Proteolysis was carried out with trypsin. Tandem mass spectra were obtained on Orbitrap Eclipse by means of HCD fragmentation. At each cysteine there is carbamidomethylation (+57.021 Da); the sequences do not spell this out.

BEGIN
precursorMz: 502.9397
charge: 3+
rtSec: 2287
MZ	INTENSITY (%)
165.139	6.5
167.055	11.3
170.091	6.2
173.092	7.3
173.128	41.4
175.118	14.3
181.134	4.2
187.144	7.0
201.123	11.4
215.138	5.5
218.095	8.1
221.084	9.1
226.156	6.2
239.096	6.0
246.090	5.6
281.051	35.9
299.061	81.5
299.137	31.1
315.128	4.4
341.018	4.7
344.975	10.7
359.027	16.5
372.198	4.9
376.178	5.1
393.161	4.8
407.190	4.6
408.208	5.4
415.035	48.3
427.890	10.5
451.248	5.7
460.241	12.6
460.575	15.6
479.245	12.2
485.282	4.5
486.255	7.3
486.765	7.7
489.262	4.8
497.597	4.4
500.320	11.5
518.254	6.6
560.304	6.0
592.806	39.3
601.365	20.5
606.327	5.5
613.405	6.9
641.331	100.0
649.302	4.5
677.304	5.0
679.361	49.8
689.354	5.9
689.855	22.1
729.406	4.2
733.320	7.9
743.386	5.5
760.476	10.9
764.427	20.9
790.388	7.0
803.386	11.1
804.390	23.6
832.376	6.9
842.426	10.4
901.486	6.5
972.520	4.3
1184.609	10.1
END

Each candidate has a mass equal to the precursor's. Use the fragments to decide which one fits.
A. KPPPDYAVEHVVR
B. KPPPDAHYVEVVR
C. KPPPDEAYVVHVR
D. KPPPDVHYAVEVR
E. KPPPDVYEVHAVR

Pick B, KPPPDAHYVEVVR. Counting the matched b and y ions gives 8 for A, 15 for B, 8 for C, 8 for D and 8 for E.

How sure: 0.99
Marked peaks: 175.12 y1; 226.16 b2; 372.20 b7^2; 407.19 internal PPPD; 427.89 y11^3; 451.25 y7^2; 460.24 y12^3; 460.58 y12^3 isotope; 486.77 y8^2; 518.25 b5-NH3; 592.81 y10^2; 601.37 y5; 606.33 b6; 641.33 y11^2; 689.86 y12^2; 743.39 b7; 764.43 y6; 901.49 y7; 972.52 y8; 1184.61 y10
Probable second peptide in the scan: YYSIASSSK [z=2] - 408.21 y4; 479.25 y5; 679.36 y7; 842.43 y8